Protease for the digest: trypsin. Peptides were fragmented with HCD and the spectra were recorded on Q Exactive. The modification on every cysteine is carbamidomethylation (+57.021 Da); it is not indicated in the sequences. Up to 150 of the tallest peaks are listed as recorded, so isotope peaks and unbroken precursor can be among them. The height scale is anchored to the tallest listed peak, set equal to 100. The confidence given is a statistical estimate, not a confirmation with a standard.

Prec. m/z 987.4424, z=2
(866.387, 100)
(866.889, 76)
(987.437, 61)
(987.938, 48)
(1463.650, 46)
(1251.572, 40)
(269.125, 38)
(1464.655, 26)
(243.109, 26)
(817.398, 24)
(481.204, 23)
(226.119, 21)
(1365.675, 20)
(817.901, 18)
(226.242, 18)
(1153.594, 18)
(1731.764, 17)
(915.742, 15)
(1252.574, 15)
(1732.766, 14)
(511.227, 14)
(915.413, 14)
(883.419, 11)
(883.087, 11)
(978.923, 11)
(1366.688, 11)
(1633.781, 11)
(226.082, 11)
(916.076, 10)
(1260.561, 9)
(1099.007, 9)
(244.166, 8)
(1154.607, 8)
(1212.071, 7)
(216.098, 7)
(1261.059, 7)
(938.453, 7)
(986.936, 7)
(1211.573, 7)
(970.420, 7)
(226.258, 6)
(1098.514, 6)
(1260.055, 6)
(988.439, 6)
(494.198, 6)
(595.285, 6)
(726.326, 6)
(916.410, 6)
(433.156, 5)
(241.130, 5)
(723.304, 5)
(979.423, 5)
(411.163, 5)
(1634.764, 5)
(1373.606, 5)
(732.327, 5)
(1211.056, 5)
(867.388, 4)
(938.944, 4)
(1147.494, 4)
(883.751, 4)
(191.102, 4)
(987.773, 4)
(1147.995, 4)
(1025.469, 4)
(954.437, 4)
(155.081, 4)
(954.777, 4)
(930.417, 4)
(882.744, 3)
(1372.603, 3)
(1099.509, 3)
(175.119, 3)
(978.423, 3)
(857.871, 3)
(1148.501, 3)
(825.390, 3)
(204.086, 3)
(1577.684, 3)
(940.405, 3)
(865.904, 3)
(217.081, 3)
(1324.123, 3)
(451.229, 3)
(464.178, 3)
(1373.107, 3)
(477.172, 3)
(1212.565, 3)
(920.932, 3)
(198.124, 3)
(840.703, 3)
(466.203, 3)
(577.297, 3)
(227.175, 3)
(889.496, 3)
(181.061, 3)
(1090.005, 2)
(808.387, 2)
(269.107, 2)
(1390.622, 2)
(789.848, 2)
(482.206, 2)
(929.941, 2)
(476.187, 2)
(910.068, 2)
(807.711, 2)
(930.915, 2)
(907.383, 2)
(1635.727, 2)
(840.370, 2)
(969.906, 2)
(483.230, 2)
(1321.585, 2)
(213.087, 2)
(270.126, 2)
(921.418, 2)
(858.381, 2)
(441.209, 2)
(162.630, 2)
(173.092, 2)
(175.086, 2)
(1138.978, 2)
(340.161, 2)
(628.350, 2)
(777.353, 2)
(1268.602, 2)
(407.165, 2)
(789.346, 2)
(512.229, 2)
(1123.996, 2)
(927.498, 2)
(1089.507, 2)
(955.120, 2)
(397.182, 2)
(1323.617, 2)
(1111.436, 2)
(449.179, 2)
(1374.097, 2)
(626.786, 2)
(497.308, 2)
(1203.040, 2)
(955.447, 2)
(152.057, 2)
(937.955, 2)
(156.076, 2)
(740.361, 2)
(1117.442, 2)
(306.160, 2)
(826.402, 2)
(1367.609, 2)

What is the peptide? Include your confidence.
NQPGNPDPEAEVMALS(+79.97)PK
Confidence in the match: high, 99%

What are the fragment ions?
155.081 -> PG internal, 198.124 -> QP-CO internal, 213.087 -> PD internal, 226.082 -> b2-NH3, 226.119 -> QP internal, 243.109 -> b2, 244.166 -> y2, 269.125 -> PGN internal, 270.126 -> PGN internal isotope, 340.161 -> b3, 397.182 -> b4, 411.163 -> y3, 449.179 -> ALS(+79.97)P internal, 481.204 -> PGNPD internal, 482.206 -> PGNPD internal isotope, 483.230 -> a5, 494.198 -> b5-NH3, 497.308 -> y5-H3PO4, 511.227 -> b5, 512.229 -> b5 isotope, 577.297 -> y11-H3PO4++, 595.285 -> y5, 628.350 -> y6-H3PO4, 723.304 -> b7, 726.326 -> y6, 732.327 -> y13++, 740.361 -> y14-H3PO4++, 789.346 -> y14++, 789.848 -> y14++ isotope, 817.398 -> y16-H3PO4++, 817.901 -> y16-H3PO4++ isotope, 825.390 -> y7, 857.871 -> y16-NH3++, 858.381 -> y16-NH3++ isotope, 866.387 -> y16++, 866.889 -> y16++ isotope, 867.388 -> y16++ 2nd isotope, 921.418 -> y17-H2O++, 927.498 -> y9-H3PO4, 930.417 -> y17++, 930.915 -> y17++ isotope, 938.453 -> precursor-H3PO4++, 954.437 -> y8, 955.447 -> y8 isotope, 978.923 -> precursor-NH3++, 979.423 -> precursor-NH3++ isotope, 987.437 -> precursor++, 987.938 -> precursor++ isotope, 988.439 -> precursor++ 2nd isotope, 1025.469 -> y9, 1153.594 -> y11-H3PO4, 1154.607 -> y11-H3PO4 isotope, 1251.572 -> y11, 1252.574 -> y11 isotope, 1365.675 -> y13-H3PO4, 1366.688 -> y13-H3PO4 isotope, 1463.650 -> y13, 1464.655 -> y13 isotope, 1577.684 -> y14, 1633.781 -> y16-H3PO4, 1731.764 -> y16, 1732.766 -> y16 isotope

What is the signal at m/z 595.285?
mz=595.285; ion=y5; description=the last 5 residues (ALSPK), charge 1+